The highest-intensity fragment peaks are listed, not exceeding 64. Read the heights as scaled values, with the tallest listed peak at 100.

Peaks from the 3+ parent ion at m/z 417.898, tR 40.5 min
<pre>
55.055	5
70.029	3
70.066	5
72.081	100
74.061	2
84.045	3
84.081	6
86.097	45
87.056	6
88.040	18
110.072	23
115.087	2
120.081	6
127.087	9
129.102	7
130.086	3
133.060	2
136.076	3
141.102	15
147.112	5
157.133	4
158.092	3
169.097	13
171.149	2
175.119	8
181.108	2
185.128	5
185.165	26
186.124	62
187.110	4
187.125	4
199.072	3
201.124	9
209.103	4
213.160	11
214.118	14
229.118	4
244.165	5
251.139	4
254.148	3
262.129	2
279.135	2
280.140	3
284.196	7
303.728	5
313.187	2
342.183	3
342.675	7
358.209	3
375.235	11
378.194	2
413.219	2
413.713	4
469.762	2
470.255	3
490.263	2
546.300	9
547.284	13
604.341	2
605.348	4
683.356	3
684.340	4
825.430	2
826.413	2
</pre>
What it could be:
1. NVVIAAHGN[+0.9840]SLR, probability 0.99
Calculated mass: 1250.6731 Da
Matched intensity: 70%
Bond coverage: 9 of 11
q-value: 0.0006
From protein: 2,3-bisphosphoglycerate-dependent phosphoglycerate mutase (gpmA, A0A3F3HHC1)
Location: 183-194
Organism: Fructobacillus tropaeoli
Precursor neutral mass: 1250.672 Da
Interpreted peaks: 72.081 (imm V), 86.097 (imm L/I), 87.056 (a1), 110.072 (imm H), 157.133 (internal IA-CO), 158.092 (y1-NH3), 175.119 (y1), 181.108 (internal AH-CO), 185.128 (internal IA), 185.165 (internal VI-CO), 186.124 (a2), 187.125 (a2 iso1), 201.124 (internal SL), 209.103 (internal AH), 213.160 (internal VI), 214.118 (b2), 280.140 (internal AAH), 284.196 (internal VIA), 313.187 (b3), 342.675 (y6++), 358.209 (y3-NH3), 375.235 (y3), 378.194 (y7++), 413.713 (y8++), 470.255 (y9++), 490.263 (y4), 547.284 (y5), 684.340 (y6), 826.413 (y8)

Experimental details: The sample was sourced from Fructobacillus tropaeoli. Conditions of this sample: strain: CRL 2034; material: cell-free extract; medium: MRSf; time: 24 h growth; extract: size-exclusion chromatography selenium peak fraction, trypsin digest. Protein cleavage by trypsin. These are HCD spectra acquired on Q Exactive HF.